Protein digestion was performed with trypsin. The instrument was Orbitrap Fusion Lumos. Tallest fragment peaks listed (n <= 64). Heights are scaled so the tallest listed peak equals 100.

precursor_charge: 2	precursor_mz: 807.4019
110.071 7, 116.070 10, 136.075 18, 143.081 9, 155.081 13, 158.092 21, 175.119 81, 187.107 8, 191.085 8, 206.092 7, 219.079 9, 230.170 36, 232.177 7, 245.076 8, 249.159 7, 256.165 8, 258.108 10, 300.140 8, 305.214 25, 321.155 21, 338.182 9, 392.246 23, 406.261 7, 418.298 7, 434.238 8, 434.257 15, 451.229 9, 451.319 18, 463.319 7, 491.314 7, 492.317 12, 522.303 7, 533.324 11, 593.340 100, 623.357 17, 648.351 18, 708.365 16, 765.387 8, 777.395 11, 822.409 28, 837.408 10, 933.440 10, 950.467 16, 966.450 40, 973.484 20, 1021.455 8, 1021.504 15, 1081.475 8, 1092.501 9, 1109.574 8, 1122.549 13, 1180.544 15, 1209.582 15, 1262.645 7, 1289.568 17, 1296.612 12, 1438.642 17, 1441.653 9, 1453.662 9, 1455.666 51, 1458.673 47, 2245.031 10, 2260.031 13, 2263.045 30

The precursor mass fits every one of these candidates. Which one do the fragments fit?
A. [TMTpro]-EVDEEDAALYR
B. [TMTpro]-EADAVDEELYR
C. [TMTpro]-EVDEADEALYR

A - [TMTpro]-EVDEEDAALYR.

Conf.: 99%
Annotation: 593.34 [y5], 175.12 [y1], 966.45 [y8], 305.21 [intact tag], 321.16 [y2-NH3], 158.09 [y1-NH3], 136.08 [Y immonium], 648.35 [b3], 708.37 [y6], 434.26 [b1], 1180.54 [y10], 777.40 [b4], 533.32 [b2], 258.11 [int DAA], 837.41 [y7], 338.18 [y2], 1092.50 [b7], 143.08 [int AA], 245.08 [int DE], 1081.48 [y9], 256.17 [int AAL], 1021.46 [b6], 434.24 [y3-NH3], 406.26 [a1], 522.30 [y4]